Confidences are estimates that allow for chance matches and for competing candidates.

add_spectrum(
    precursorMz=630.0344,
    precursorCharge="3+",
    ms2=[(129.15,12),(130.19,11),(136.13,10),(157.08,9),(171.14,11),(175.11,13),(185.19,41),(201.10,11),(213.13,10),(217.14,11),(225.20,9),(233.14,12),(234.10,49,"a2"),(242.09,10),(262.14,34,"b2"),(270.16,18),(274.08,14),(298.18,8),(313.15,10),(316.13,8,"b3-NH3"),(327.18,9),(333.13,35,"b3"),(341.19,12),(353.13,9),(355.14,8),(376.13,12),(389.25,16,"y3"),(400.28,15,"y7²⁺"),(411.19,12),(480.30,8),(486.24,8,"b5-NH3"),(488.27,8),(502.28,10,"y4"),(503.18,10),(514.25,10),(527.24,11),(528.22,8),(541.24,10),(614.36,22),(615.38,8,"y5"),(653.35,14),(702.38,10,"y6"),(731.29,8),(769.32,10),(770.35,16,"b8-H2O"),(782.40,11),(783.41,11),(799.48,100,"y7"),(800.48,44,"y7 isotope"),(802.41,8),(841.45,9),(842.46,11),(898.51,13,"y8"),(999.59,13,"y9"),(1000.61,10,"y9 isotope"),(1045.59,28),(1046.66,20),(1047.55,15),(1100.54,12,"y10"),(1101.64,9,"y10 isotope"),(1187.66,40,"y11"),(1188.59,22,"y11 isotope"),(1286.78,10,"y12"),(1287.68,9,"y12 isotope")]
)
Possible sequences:
1. NFALGVVSTTVPSLLNKK 0.99
PTMs: none
Chemical formula: C86H146N22O25
Intensity explained: 49%
Protein match: Monooxygenase, FAD-binding (Tery_2172, Q113C0)
Organism: Trichodesmium erythraeum
Precursor neutral mass: 1887.081 Da
Order not shown by the fragments: N1-F2, L4-V6, N16-K18

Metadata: The sample was taken from Trichodesmium erythraeum IMS101. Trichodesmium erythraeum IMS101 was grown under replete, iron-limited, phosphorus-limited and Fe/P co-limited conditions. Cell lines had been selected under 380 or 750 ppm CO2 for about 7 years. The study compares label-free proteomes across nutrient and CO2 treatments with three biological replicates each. The sample: strain: IMS101. Proteolysis was carried out with trypsin. The instrument was Orbitrap Fusion. Fragment masses are of low resolution, good to about 0.5 m/z.